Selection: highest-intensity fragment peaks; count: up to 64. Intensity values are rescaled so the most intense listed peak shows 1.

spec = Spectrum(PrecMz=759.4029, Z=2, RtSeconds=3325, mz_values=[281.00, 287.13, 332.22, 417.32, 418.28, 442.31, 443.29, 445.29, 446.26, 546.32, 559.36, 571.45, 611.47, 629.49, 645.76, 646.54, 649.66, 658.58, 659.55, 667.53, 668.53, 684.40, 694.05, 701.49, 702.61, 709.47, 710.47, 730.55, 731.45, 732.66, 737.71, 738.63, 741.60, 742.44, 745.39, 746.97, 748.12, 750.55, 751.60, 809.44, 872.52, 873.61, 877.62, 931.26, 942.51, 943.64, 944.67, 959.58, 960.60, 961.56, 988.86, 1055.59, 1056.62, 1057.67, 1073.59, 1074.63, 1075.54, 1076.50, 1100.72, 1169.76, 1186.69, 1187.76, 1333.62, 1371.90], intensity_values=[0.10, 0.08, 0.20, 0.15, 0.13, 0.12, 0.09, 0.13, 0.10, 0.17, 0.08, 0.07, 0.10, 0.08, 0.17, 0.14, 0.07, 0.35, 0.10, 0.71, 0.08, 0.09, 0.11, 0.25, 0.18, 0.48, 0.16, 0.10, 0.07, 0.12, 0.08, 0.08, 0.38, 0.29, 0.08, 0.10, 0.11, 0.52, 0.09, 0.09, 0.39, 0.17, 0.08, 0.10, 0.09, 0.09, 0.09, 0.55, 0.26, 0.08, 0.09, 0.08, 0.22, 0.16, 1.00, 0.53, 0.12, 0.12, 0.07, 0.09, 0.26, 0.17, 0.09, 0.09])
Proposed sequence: LAFINSYYQTGLK
Probability correct: 99%
Other candidates: n/a
Mods: none
Formula: C72H108N16O20
Precursor error: -0.9 ppm
Backbone bonds with an ion: 9 of 12
Measured neutral mass: 1516.791 Da
Fragment assignments:
| m/z | ion |
|---|---|
| 332.22 | b3 |
| 417.32 | a4 |
| 418.28 | y4 |
| 445.29 | b4 |
| 546.32 | y5 |
| 559.36 | b5 |
| 658.58 | y11-H2O 2+ |
| 667.53 | y11 2+ |
| 709.47 | y6 |
| 710.47 | y6 isotope |
| 750.55 | precursor-H2O 2+ |
| 809.44 | b7 |
| 872.52 | y7 |
| 873.61 | y7 isotope |
| 942.51 | y8-NH3 |
| 959.58 | y8 |
| 960.60 | y8 isotope |
| 1055.59 | y9-H2O |
| 1073.59 | y9 |
| 1074.63 | y9 isotope |
| 1100.72 | b9 |
| 1186.69 | y10 |
| 1187.76 | y10 isotope |
| 1333.62 | y11 |
| 1371.90 | b12 |

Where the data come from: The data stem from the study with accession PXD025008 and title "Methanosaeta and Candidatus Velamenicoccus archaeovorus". Experimental condition: run type: fraction series; organism: Methanosaeta and Candidatus Velamenicoccus archaeovorus (enrichment culture); material: cells; medium: methanogenic medium with limonene as carbon source; extract: 10 000 S pellet (10kS cells); fraction: gel slice 01. The protease used was trypsin. MS instrument: LTQ Orbitrap Velos | fragmentation: CID. Fragment tolerance: 0.5 m/z.